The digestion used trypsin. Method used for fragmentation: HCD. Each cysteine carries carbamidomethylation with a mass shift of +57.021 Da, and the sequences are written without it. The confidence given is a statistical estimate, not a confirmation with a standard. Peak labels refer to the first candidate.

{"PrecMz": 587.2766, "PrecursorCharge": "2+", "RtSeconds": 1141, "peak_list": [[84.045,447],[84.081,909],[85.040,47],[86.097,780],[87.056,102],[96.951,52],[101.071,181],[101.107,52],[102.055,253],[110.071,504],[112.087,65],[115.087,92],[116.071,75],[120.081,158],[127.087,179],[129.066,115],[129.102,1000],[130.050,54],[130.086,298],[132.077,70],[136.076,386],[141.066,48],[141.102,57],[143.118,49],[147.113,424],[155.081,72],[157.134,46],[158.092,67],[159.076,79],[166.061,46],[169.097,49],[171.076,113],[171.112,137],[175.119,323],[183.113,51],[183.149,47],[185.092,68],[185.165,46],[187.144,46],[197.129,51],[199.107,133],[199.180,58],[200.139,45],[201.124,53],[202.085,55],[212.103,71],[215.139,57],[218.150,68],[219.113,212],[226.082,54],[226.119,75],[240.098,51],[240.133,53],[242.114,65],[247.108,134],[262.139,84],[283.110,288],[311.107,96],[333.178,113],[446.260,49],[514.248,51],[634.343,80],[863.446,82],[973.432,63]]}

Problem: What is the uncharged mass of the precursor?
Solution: 1172.539 Da, calculated as (m/z − 1.00728) × 2.

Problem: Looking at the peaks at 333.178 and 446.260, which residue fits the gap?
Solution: That is a gap of 113.082, so it matches leucine or isoleucine (L/I) (residue mass 113.084).

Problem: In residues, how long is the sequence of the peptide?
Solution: The peptide has 11 residues.

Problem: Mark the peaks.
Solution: 147.113 = y(1) | 262.139 = y(2) | 333.178 = y(3) | 446.260 = y(4) | 634.343 = y(6) | 863.446 = y(9) | 311.107 = b(2) | 129.102 = y(1)-H2O | 130.086 = y(1)-NH3 | 247.108 = b(2)-CH4SO | 283.110 = a(2) | 84.081 = imm K-NH3 | 86.097 = imm L/I | 101.107 = imm K | 136.076 = imm Y

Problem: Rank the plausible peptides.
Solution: M(ox)YSAASTIADK [99%]

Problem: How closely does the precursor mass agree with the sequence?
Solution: The m/z should be 587.2764 in theory, so the error is +0.3 ppm.

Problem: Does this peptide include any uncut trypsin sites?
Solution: None were missed.

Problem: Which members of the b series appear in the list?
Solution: b2.